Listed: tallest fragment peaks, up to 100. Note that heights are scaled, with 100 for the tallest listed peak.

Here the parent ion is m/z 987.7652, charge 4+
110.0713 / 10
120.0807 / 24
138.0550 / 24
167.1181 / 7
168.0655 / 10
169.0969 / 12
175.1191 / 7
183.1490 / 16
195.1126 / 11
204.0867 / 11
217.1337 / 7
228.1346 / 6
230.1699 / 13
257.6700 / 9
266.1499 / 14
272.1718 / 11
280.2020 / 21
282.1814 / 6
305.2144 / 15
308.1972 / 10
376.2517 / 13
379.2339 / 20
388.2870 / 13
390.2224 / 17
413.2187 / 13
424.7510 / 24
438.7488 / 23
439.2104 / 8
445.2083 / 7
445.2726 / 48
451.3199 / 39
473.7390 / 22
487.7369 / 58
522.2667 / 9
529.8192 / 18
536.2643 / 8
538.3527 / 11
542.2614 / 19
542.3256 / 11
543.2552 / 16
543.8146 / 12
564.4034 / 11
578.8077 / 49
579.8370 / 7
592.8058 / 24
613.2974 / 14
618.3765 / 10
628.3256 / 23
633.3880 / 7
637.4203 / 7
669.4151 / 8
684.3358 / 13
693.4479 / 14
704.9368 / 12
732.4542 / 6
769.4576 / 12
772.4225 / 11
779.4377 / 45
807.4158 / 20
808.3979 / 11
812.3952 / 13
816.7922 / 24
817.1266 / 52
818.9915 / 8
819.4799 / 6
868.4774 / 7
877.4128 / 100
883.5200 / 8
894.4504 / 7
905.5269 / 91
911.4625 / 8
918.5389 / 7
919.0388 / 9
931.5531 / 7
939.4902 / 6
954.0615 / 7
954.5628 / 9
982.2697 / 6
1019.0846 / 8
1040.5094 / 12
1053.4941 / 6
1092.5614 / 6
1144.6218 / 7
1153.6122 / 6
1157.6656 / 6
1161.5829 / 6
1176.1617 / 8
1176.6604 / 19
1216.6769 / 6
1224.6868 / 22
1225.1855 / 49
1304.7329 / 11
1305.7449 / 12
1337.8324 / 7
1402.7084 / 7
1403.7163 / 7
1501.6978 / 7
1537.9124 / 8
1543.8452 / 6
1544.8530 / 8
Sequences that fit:
- (tmtpro)-AS(ph)PPAS(ph)PPIAFPPAFEAAQVEAK(tmtpro)PDELK(tmtpro), 0.99
PTMs: a TMTpro tag on the N-terminus, phosphorylation on S2, phosphorylation on S6, a TMTpro tag on K23 and a TMTpro tag on K28 | Formula: C157[13C]21H280N34[15N]6O55P2 | Theoretical neutral mass: 3947.0345 Da | Mass error: -0.7 ppm | Matched intensity: 50% | Bond coverage: 15 of 27 | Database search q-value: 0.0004 | Source protein: Histone-lysine N-methyltransferase 2C (KMT2C, Q8NEZ4) | Residues whose order the peaks leave open: P3-A5, S6-F11, P13-E16, A18-Q19, P24-D25
Matched peaks: {"451.3199": "y1 +K(tmtpro)", "564.4034": "y2 +L", "693.4479": "y3 +E", "905.5269": "y5 +PD", "1337.8324": "y6 +K(tmtpro)", "669.4151": "y6^2", "704.9368": "y7^2 +A", "1537.9124": "y8 +E", "769.4576": "y8^2", "818.9915": "y9^2 +V", "918.5389": "y11^2 +AQ", "954.0615": "y12^2 +A", "1176.1617": "y16^2", "1224.6868": "y17^2 +P", "816.7922": "y17^3", "376.2517": "b1 +(tmtpro)-A", "543.2552": "b2 +S(ph)", "808.3979": "b5 +PPA", "445.2726": "b2-H3PO4", "542.3256": "b3-H3PO4", "877.4128": "b6-H3PO4", "1402.7084": "b11-H3PO4", "266.1499": "int(PPA)", "282.1814": "int(PIA)", "308.1972": "int(PPI)", "379.2339": "int(PPIA)", "413.2187": "int(AFPP)", "445.2083": "int(PAFE)", "542.2614": "int(PPAFE)", "613.2974": "int(PPAFEA)", "633.3880": "int(EAK(tmtpro))", "732.4542": "int(VEAK(tmtpro))", "120.0807": "immonium F", "305.2144": "intact tag", "817.1266": "y17^3+i", "919.0388": "y11^2+i", "954.5628": "y12^2+i", "1176.6604": "y16^2+i", "1225.1855": "y17^2+i", "1403.7163": "b11-H3PO4+i"}

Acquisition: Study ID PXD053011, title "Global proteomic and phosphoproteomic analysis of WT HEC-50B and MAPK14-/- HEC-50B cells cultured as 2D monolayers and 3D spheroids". The sample analysed here came from Homo sapiens. Sample conditions: strain: HEC-50B; material: cells; time: 12 days culture; extract: phosphopeptides (Fe-NTA enrichment); mixed conditions: wild type and MAPK14 knockout, 2D monolayer and 3D spheroid; fraction: 2. The proteins underwent trypsin digestion. Note that the data were acquired on Orbitrap Exploris 480 with HCD fragmentation.